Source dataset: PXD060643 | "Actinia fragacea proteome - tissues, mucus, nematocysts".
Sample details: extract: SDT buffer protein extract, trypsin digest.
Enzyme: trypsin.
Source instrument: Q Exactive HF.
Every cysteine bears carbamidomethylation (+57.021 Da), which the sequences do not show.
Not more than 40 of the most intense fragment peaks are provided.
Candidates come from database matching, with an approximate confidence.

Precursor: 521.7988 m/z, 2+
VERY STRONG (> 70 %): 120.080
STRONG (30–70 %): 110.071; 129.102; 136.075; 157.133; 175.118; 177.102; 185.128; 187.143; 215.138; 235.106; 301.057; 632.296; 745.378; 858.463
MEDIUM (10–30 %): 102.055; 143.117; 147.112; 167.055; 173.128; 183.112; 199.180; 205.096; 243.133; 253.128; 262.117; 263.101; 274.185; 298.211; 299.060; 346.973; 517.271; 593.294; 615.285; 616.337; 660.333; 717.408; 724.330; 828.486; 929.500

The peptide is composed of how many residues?
9 residues long.

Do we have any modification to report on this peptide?
Negative.

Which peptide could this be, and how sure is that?
LALIDNEVR
Assignment confidence: almost certain

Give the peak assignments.
175.118 y1+
274.185 y2+
517.271 y4+
632.296 y5+
745.378 y6+
858.463 y7+
929.500 y8+
185.128 b2+
298.211 b3+
157.133 a2+
102.055 imm(E)

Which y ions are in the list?
y1, y2, y4, y5, y6, y7 and y8.

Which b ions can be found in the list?
b2 and b3.